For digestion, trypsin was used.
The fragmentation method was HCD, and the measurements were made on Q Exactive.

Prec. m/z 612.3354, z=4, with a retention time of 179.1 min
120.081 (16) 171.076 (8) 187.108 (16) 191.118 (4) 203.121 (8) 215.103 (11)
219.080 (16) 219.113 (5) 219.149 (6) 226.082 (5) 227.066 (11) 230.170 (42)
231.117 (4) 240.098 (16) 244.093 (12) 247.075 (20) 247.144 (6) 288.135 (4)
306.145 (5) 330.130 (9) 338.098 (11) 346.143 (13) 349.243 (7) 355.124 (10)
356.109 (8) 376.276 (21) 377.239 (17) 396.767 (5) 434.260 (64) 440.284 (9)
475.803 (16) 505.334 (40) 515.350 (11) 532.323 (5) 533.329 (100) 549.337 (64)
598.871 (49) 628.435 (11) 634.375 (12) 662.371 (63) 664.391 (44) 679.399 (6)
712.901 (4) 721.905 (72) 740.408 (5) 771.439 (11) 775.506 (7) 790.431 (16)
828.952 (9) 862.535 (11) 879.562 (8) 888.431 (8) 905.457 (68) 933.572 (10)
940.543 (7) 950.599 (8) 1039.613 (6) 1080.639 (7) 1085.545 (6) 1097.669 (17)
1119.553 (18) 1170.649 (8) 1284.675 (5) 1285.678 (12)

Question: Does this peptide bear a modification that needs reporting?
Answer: Yes, the peptide has a TMT 6/10/11-plex tag on the N-terminus and a TMT 6/10/11-plex tag on K17.

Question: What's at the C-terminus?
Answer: Lysine, K.

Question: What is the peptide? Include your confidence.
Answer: (tmt)-FGVEQDVDMVFASFIRK(tmt)
How sure: 0.99
Not ruled out: none

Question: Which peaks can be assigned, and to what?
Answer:
y1: 376.276
y4++: 396.767
y5: 879.562
y5++: 440.284
y6: 950.599
y6++: 475.803
y7: 1097.669
y7++: 549.337
y8++: 598.871
y9++: 664.391
y10++: 721.905
y11++: 771.439
y12++: 828.952
b1: 377.239
b2: 434.260
b3: 533.329
b4: 662.371
b5: 790.431
b6: 905.457
b8: 1119.553
y2-NH3: 515.350
y3-NH3: 628.435
y4-NH3: 775.506
y5-NH3: 862.535
y6-NH3: 933.572
y7-NH3: 1080.639
y10-H2O++: 712.901
b6-NH3: 888.431
a1: 349.243
a3: 505.334
a4: 634.375
DV-CO internal: 187.108
FA-CO internal: 191.118
MV-CO internal: 203.121
DV internal: 215.103
DM-CO internal: 219.080
FA internal: 219.113
VF-CO internal: 219.149
MV internal: 231.117
QD internal: 244.093
DM internal: 247.075
VF internal: 247.144
FAS-H2O internal: 288.135
FAS internal: 306.145
DVD internal: 330.130
VDM internal: 346.143
immonium F: 120.081
whole tag: 230.170

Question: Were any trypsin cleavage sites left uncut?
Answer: n = 1; after R16.